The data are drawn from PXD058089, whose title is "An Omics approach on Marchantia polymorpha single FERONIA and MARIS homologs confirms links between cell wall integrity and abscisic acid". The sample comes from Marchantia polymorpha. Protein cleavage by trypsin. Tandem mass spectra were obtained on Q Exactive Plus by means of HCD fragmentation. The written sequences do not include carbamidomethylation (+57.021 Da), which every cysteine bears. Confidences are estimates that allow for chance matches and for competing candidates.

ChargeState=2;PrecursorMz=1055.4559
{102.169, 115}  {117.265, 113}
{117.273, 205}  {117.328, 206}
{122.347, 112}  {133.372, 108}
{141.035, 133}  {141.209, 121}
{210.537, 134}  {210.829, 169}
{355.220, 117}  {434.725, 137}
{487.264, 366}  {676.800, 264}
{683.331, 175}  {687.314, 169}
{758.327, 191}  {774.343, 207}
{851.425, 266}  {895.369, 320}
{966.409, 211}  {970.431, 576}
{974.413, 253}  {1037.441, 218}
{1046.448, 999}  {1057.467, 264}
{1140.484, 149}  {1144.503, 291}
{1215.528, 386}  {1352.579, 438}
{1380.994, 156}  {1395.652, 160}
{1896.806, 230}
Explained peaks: {"precursor-H2O²⁺": 1046.448, "y10": 970.431, "y14": 1352.579, "y13": 1215.528, "b8": 895.369, "y12": 1144.503, "y14²⁺": 676.800, "y11": 1057.467, "b9": 966.409, "b7": 758.327, "y7": 687.314, "b11": 1140.484}
Top hit: EGEEAELHASSPGESSHSGGR [0.90]
Chemical formula: C83H128N28O37
Taxon: Marchantia polymorpha
Measured neutral mass: 2108.897 Da